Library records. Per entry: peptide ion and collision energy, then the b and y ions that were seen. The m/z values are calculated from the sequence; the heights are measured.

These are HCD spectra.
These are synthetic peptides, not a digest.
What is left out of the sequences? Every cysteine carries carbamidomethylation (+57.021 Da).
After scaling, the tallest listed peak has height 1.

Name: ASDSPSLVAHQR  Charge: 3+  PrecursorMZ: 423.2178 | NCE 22
159.076/0.26 "b2"
175.119/0.01 "y1"
274.103/0.04 "b3"
303.178/0.05 "y2"
305.675/0.01 "y5^2"
361.135/0.05 "b4"
362.217/0.01 "y6^2"
405.733/0.04 "y7^2"
440.236/0.06 "y3"
454.259/0.77 "y8^2"
497.775/0.50 "y9^2"
511.274/0.13 "y4"
555.289/1.00 "y10^2"
598.805/0.50 "y11^2"
610.342/0.09 "y5"
723.426/0.02 "y6"
810.458/0.03 "y7"
907.511/0.02 "y8"

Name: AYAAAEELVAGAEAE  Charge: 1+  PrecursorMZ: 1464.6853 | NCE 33
219.098/0.07 "y2"
235.108/0.33 "b2"
306.145/0.80 "b3"
377.182/0.67 "b4"
448.219/0.53 "b5"
577.262/0.62 "b6"
706.304/1.00 "b7"
819.388/0.69 "b8"
918.457/0.21 "b9"
1046.515/0.07 "b11"

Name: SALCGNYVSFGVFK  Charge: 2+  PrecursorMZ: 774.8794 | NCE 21
147.113/0.07 "y1"
159.076/0.10 "b2"
272.160/0.24 "b3"
294.181/0.30 "y2"
393.250/0.05 "y3"
432.191/0.25 "b4"
450.271/0.20 "y4"
489.213/0.05 "b5"
597.340/0.13 "y5"
603.255/0.09 "b6"
639.303/0.66 "y11^2"
684.372/0.53 "y6"
695.845/1.00 "y12^2"
783.440/0.40 "y7"
865.387/0.16 "b8"
946.503/0.29 "y8"
952.419/0.04 "b9"
1060.546/0.15 "y9"
1099.488/0.03 "b10"
1117.568/0.71 "y10"
1156.509/0.02 "b11"
1255.578/0.11 "b12"
1277.598/0.47 "y11"
1390.682/0.05 "y12"
1402.646/0.02 "b13"

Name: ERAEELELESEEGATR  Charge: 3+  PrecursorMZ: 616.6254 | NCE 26
175.119/0.07 "y1"
276.167/0.23 "y2"
347.204/0.06 "y3"
364.682/0.02 "b6^2"
375.175/0.03 "y7^2"
404.225/0.46 "y4"
429.204/0.14 "b7^2"
485.746/0.12 "b8^2"
496.238/0.08 "y9^2"
533.268/0.42 "y5"
550.267/0.06 "b9^2"
593.783/0.03 "b10^2"
615.273/0.20 "b5"
617.302/0.79 "y11^2"
662.310/0.32 "y6"
722.826/0.02 "b12^2"
728.357/0.25 "b6"
749.342/0.75 "y7"
857.400/1.00 "b7"
878.385/0.44 "y8"
970.484/0.34 "b8"
991.469/0.16 "y9"
1099.527/0.19 "b9"

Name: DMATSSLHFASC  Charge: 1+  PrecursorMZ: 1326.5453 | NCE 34
179.048/0.06 "y1"
247.075/0.10 "b2"
266.081/0.14 "y2"
318.112/0.17 "b3"
337.118/0.03 "y3"
419.159/0.27 "b4"
484.186/0.07 "y4"
506.192/0.05 "b5"
593.224/0.14 "b6"
621.245/0.87 "y5"
706.308/0.14 "b7"
734.329/0.10 "y6"
821.361/0.08 "y7"
843.367/1.00 "b8"
908.393/0.08 "y8"
990.435/0.50 "b9"
1009.441/0.06 "y9"
1061.472/0.31 "b10"
1080.478/0.03 "y10"
1148.504/0.08 "b11"
1211.518/0.03 "y11"

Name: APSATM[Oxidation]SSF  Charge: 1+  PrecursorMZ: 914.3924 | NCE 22
169.097/0.06 "b2"
256.129/0.03 "b3"
327.166/0.07 "b4"
428.214/0.42 "b5"
487.186/0.22 "y4"
575.249/0.95 "b6"
588.233/0.54 "y5"
659.271/0.24 "y6"
662.281/0.79 "b7"
746.303/0.25 "y7"
749.313/1.00 "b8"
843.355/0.34 "y8"

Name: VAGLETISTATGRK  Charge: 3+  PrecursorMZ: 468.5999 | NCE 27
147.113/0.03 "y1"
171.113/0.28 "b2"
228.134/0.07 "b3"
360.235/0.04 "y3"
360.704/0.04 "y7^2"
417.246/0.03 "y8^2"
461.283/0.08 "y4"
467.769/0.11 "y9^2"
532.291/0.23 "y10^2"
571.309/0.02 "b6"
588.833/0.08 "y11^2"
617.344/1.00 "y12^2"
633.368/0.13 "y6"
652.862/0.82 "y13^2"
684.393/0.03 "b7"
720.400/0.48 "y7"
833.484/0.12 "y8"
934.532/0.12 "y9"
1063.574/0.05 "y10"

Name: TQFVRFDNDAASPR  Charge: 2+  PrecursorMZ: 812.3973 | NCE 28
175.119/0.10 "y1"
230.114/0.19 "b2"
272.172/0.09 "y2"
359.204/0.05 "y3"
377.182/0.12 "b3"
476.250/0.03 "b4"
501.278/1.00 "y5"
597.781/0.03 "b10^2"
616.305/0.02 "y6"
632.352/0.06 "b5"
697.844/0.07 "y12^2"
730.348/0.40 "y7"
761.873/0.03 "y13^2"
779.420/0.04 "b6"
845.375/0.08 "y8"
894.447/0.36 "b7"
992.443/0.14 "y9"
1123.517/0.68 "b9"
1265.591/0.09 "b11"
1352.623/0.16 "b12"

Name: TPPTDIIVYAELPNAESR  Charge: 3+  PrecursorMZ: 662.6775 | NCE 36
175.119/0.14 "y1"
199.108/0.03 "b2"
262.151/0.14 "y2"
296.160/0.03 "b3"
337.167/0.21 "y6^2"
391.194/0.03 "y3"
462.231/0.08 "y4"
512.235/0.04 "b5"
576.274/0.11 "y5"
625.319/0.12 "b6"
673.326/1.00 "y6"
738.403/0.18 "b7"
786.410/0.17 "y7"
837.472/0.31 "b8"
915.453/0.14 "y8"
986.490/0.12 "y9"
1000.535/0.08 "b9"
1149.553/0.10 "y10"
1200.615/0.03 "b11"